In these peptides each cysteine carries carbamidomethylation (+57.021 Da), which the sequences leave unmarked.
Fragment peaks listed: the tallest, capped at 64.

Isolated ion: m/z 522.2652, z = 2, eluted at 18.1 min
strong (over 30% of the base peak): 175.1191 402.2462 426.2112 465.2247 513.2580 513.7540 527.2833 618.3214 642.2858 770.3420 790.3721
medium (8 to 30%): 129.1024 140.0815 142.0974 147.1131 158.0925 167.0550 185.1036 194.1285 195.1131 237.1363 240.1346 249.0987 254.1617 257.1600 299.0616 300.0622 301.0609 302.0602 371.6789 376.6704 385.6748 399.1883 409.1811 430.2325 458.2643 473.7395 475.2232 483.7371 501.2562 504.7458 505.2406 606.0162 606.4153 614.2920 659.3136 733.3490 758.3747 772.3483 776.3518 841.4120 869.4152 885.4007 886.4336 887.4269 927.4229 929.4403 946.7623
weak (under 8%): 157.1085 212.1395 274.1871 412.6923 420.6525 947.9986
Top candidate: PRGDSEQVR - 99%
Mods: none | Intensity explained: 62% | Cleavages seen: 7 of 8 | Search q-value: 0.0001 | Protein: Tetraspanin-15 (TSPAN15, O95858) | Neutral mass: 1042.516 Da | Stretches of unproven order: S5-E6
Peaks accounted for:
157.1085	y1-H2O
158.0925	y1-NH3
175.1191	y1
237.1363	b2-NH3
254.1617	b2
257.1600	y2-NH3
274.1871	y2
376.6704	b7-H2O^2+
385.6748	b7^2+
402.2462	y3
409.1811	b4-NH3
426.2112	b4
465.2247	y8-NH3^2+
473.7395	y8^2+
513.2580	p-H2O^2+
513.7540	p-NH3^2+
614.2920	a6
618.3214	y5
642.2858	b6
733.3490	y6
770.3420	b7
790.3721	y7
841.4120	a8
869.4152	b8
929.4403	y8-NH3

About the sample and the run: Sample species: Homo sapiens. Conditions of this sample: strain: HEK 293 Jump In T-REx; material: cells; genotype: overexpression of strep-HA-tagged SLC15A3; treatment: doxycycline induction; dose: 1 µg/mL doxycycline; time: 24 h induction; medium: high-glucose DMEM with 10% FBS; extract: StrepTactin affinity purification. The digest was prepared with trypsin. MS instrument: Q Exactive | fragmentation: HCD.